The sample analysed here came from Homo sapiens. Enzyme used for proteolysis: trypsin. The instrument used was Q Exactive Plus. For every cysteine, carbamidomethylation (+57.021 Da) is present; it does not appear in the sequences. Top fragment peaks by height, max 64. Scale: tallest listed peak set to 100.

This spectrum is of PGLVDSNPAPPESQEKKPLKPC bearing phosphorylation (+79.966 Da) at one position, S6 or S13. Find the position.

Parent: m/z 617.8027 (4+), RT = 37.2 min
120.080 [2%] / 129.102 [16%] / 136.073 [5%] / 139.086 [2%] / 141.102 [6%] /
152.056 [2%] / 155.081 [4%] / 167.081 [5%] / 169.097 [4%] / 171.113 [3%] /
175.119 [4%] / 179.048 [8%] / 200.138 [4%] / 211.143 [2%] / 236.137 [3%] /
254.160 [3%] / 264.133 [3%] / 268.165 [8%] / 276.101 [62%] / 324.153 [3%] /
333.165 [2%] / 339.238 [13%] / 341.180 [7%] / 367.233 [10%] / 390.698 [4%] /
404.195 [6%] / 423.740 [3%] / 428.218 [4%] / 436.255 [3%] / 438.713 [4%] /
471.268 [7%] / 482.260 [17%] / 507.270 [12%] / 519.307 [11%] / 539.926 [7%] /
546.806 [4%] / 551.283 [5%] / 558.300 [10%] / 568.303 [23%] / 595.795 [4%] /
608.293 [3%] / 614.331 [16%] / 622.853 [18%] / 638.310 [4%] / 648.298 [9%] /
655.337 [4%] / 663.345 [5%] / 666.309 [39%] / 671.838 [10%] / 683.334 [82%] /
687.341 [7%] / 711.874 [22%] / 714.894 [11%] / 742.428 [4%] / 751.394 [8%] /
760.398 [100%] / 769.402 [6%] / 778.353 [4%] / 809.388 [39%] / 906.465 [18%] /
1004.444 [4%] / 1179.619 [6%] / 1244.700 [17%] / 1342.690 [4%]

Answer: S13 (PGLVDSNPAPPES(+79.97)QEKKPLKPC). Modification at S13 explains y13³⁺ at 539.926, b7 at 683.334 and y13²⁺ at 809.388; modification at S6 does not.

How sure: very strong
Ions assigned: int(PA-CO) = 141.102, b2 = 155.081, int(PA) = 169.097, int(GL) = 171.113, y1 = 179.048, int(PL) = 211.143, b3 = 268.165, y2 = 276.101, int(PPE) = 324.153, a4 = 339.238, b4 = 367.233, y3 = 404.195, b5 = 482.260, y13³⁺ = 539.926, b6-H2O = 551.283, y5 = 614.331, a7 = 655.337, y11-H3PO4²⁺ = 663.345, b7-NH3 = 666.309, b7 = 683.334, y12-H3PO4²⁺ = 711.874, y6 = 742.428, y13-H3PO4²⁺ = 760.398, y13²⁺ = 809.388